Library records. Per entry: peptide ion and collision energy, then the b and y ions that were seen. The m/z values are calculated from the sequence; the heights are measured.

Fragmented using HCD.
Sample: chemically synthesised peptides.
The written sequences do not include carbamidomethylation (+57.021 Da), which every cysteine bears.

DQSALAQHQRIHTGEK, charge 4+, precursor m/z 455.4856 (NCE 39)
147.113 73 = y1;
244.093 44 = b2;
276.155 12 = y2;
333.177 47 = y3;
369.200 14 = y9(3+);
411.886 5 = y10(3+);
420.738 7 = y7(2+);
434.225 80 = y4;
435.565 22 = y11(3+);
473.260 20 = y12(3+);
484.767 29 = y8(2+);
515.262 9 = b14(3+);
553.297 98 = y9(2+);
571.283 38 = y5;
617.326 35 = y10(2+);
652.845 100 = y11(2+);
684.367 11 = y6;
709.387 34 = y12(2+);
744.905 9 = y13(2+);
840.469 18 = y7;
968.527 26 = y8;
1105.586 26 = y9

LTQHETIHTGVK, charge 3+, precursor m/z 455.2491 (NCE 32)
147.113 36 = y1;
152.105 11 = y3(2+);
215.139 18 = b2;
246.181 9 = y2;
271.158 16 = y5(2+);
303.203 21 = y3;
327.700 3 = y6(2+);
404.250 50 = y4;
442.745 4 = y8(2+);
480.257 6 = b4;
480.749 8 = b8(2+);
511.275 100 = y9(2+);
531.272 5 = b9(2+);
541.309 44 = y5;
559.783 11 = b10(2+);
575.304 6 = y10(2+);
609.317 13 = b11(2+);
625.828 49 = y11(2+);
654.393 14 = y6;
710.347 17 = b6;
755.441 32 = y7;
823.431 6 = b7;
884.484 39 = y8;
1021.543 22 = y9

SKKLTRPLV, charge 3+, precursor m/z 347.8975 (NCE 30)
118.086 84 = y1;
216.134 56 = b2;
229.160 6 = b4(2+);
231.170 11 = y2;
328.223 12 = y3;
344.229 12 = b3;
357.735 44 = b6(2+);
406.261 46 = b7(2+);
413.779 8 = y7(2+);
457.313 12 = b4;
462.803 100 = b8(2+);
477.827 10 = y8(2+);
484.324 17 = y4;
585.372 49 = y5;
698.456 31 = y6;
714.462 11 = b6;
826.551 8 = y7